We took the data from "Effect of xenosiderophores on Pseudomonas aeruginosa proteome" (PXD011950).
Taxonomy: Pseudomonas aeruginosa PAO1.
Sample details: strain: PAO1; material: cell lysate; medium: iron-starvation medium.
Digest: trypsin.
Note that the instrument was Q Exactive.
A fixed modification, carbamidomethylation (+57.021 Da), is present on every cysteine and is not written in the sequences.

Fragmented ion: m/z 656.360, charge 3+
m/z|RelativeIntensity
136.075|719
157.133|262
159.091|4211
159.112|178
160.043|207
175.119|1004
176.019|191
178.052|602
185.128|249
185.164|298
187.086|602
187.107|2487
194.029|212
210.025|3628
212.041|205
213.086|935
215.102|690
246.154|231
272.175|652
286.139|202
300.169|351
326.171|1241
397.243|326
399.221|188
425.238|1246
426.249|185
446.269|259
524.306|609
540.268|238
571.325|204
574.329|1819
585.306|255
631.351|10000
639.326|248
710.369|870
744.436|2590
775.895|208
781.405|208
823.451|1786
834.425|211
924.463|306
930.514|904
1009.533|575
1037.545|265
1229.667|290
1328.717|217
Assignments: 175.119 y1, 246.154 y2, 446.269 y4, 574.329 y6, 631.351 y7, 744.436 y8, 930.514 y9, 1229.667 y12, 1328.717 y13, 215.102 b2, 540.268 b5, 639.326 b6, 924.463 b9, 1037.545 b10, 187.107 a2, 157.133 internal LA-CO, 185.128 internal LA, 213.086 internal PD, 272.175 internal LW-CO, 286.139 internal VGE, 300.169 internal LW, 326.171 internal PDL, 399.221 internal VGEL, 425.238 internal VPDL, 524.306 internal PDLVV, 159.091 imm(W)
Best hit: DVPDLVVGELWIGGASLAR
Confidence in the match: 99%
PTMs: none
Bond coverage: 12 of 18
Source protein: Pyochelin synthetase PchE (pchE, G3XCV2)
Organism: Pseudomonas aeruginosa
Precursor neutral mass: 1966.058 Da